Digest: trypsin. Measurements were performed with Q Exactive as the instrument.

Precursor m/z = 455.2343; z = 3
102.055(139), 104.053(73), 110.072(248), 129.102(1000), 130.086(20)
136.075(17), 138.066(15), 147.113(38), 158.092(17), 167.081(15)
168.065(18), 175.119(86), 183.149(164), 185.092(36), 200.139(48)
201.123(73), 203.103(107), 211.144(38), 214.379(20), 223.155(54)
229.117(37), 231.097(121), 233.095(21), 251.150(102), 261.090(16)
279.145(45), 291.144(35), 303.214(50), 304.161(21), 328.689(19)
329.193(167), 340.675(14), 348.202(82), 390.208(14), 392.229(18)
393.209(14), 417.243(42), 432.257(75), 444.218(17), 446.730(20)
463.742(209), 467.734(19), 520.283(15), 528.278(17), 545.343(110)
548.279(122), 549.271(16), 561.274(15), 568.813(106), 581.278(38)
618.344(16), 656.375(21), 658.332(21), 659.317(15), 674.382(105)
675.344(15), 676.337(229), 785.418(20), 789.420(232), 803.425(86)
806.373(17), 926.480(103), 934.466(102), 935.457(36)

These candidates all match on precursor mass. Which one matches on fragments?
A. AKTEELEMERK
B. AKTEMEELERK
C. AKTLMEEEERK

B.

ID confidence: 0.99
Fragment assignments:
147.113	y1
303.214	y2
432.257	y3
545.343	y4
674.382	y5
803.425	y6
934.466	y7
467.734	y7++
200.139	b2
561.274	b5
129.102	y1-H2O
130.086	y1-NH3
656.375	y5-H2O
328.689	y5-H2O++
785.418	y6-H2O
393.209	y6-H2O++
102.055	immonium E
104.053	immonium M